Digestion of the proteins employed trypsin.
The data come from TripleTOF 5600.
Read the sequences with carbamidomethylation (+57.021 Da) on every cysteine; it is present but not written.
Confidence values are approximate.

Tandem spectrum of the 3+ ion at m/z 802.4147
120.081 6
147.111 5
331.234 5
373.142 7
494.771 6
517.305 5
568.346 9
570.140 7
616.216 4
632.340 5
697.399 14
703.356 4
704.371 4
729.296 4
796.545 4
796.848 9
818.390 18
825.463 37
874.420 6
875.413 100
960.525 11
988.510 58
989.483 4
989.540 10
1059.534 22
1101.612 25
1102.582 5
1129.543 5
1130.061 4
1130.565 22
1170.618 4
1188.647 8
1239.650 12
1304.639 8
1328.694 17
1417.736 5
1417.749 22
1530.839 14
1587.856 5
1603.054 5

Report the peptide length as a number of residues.
23 residues long.

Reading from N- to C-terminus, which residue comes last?
Lysine, symbol K.

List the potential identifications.
RVQLAEQYLSSAALGDAN(deam)ADAIK (probable)

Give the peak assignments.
{"y1": 147.111, "y3": 331.234, "y5": 517.305, "y7": 703.356, "y8": 818.390, "y9": 875.413, "y11": 1059.534, "y12": 1130.565, "y14": 1304.639, "y15": 1417.736, "b5": 568.346, "b6": 697.399, "b7": 825.463, "b8": 988.510, "b8²⁺": 494.771, "b9": 1101.612, "b10": 1188.647, "b13": 1417.749, "b14": 1530.839, "b15": 1587.856, "b22²⁺": 1130.061, "b2-NH3²⁺": 120.081, "b10-H2O": 1170.618, "b12-H2O": 1328.694, "a8": 960.525}

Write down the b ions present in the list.
b5, b6, b7, b8, b9, b10, b13, b14, b15 and b22.

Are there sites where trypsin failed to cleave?
Yes: after R1 (1 in all).

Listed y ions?
y1, y3, y5, y7, y8, y9, y11, y12, y14 and y15.